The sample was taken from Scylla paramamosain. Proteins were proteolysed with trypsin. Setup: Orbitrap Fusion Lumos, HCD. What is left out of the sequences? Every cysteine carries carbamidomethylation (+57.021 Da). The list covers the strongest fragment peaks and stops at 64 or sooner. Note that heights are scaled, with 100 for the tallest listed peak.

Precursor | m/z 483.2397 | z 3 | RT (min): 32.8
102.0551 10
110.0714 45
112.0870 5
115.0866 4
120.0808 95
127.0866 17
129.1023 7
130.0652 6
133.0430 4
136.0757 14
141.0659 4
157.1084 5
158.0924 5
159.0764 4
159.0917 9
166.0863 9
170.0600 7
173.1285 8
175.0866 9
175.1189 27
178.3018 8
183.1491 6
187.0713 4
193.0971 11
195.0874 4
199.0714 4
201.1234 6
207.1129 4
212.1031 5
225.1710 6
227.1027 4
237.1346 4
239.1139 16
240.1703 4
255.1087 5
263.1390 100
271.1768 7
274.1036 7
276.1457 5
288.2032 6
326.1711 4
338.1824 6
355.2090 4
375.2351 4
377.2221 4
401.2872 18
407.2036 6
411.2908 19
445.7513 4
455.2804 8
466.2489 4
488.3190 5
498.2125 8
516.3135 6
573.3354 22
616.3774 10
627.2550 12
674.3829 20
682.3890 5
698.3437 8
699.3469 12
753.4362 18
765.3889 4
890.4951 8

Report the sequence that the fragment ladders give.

The neutral mass calculated from the precursor m/z 483.2397 and charge 3+ is 1446.697 Da.

y series, read from the C-terminus, starting from water plus a proton (19.018):
y1 175.1189: +156.1011 = R
y2 288.2032: +113.0843 = L/I
y3 401.2872: +113.0840 = L/I
y4 516.3135: +115.0263 = D
y5 573.3354: +57.0219 = G
y6 674.3829: +101.0475 = T
MH+ exceeds the last y ion by 773.32, corresponding to a gap that this step does not resolve

b series (read from the N-terminus; start 1.007, a proton):
b2 239.1139: +238.1066 = possibly H + T
b3 338.1824: +99.0685 = V
b4 498.2125: +160.0301 = C(+57.02)
b5 627.2550: +129.0425 = E

The complement of y 674.3829 lies 147.07 from b 627.2550: F

The steps fix [238.1066 Da]VCEFTGDLLR, where a mass stands for residues that they leave open. L stands for leucine or isoleucine, which have the same mass.

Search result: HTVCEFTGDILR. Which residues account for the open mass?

238.1066: HT, 238.107 by calculation
Calculated mass 1446.693 Da; observed 1446.697 Da.

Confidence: 0.99
Annotation: {"175.1189": "y1+", "288.2032": "y2+", "401.2872": "y3+", "516.3135": "y4+", "573.3354": "y5+", "674.3829": "y6+", "239.1139": "b2+", "338.1824": "b3+", "498.2125": "b4+", "627.2550": "b5+", "157.1084": "y1-H2O+", "158.0924": "y1-NH3+", "271.1768": "y2-NH3+", "141.0659": "int. TG-H2O", "159.0764": "int. TG", "173.1285": "int. TV-CO", "201.1234": "int. TV", "274.1036": "int. TGD", "102.0551": "immonium E", "110.0714": "immonium H", "112.0870": "immonium R-NH3", "120.0808": "immonium F", "133.0430": "immonium C(cam)"}